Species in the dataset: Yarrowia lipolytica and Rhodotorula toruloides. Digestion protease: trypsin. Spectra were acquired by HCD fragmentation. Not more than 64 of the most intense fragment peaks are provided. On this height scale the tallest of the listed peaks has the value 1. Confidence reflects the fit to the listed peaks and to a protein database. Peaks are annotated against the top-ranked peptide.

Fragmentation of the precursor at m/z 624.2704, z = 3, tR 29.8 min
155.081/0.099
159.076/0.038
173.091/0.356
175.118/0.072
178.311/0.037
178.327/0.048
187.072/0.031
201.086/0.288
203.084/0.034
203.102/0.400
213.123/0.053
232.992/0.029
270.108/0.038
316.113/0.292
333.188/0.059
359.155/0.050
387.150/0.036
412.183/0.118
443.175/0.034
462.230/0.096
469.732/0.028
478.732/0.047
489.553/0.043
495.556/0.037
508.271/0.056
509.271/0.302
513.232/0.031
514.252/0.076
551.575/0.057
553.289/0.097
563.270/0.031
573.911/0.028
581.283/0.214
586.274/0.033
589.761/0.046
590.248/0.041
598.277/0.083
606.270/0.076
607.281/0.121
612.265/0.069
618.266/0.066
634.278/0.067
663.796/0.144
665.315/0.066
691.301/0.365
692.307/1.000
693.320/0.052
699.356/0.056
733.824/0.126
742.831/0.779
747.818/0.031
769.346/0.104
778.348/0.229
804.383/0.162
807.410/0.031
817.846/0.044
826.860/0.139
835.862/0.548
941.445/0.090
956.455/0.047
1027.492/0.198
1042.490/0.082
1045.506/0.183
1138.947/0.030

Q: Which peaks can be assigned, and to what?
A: 159.076 -> internal-TG; 173.091 -> a2; 175.118 -> y1; 187.072 -> internal-DA; 201.086 -> b2; 316.113 -> b3; 333.188 -> y3; 359.155 -> a4; 387.150 -> b4; 462.230 -> y4; 513.232 -> y10-NH3 2+; 618.266 -> p-H2O 3+; 634.278 -> y6; 663.796 -> y12 2+; 691.301 -> y7; 692.307 -> y13 2+; 733.824 -> y14-H2O 2+; 742.831 -> y14 2+; 769.346 -> y15-H2O 2+; 778.348 -> y15 2+; 804.383 -> y8; 826.860 -> y16-H2O 2+; 835.862 -> y16 2+; 941.445 -> y9; 1042.490 -> y10

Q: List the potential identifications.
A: AEDATGM(+15.99)HTHLGGDEASR
Assignment confidence: 0.98

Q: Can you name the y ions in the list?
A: y1, y3, y4, y6, y7, y8, y9, y10, y12, y13, y14, y15 and y16.

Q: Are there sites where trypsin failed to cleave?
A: No site was missed.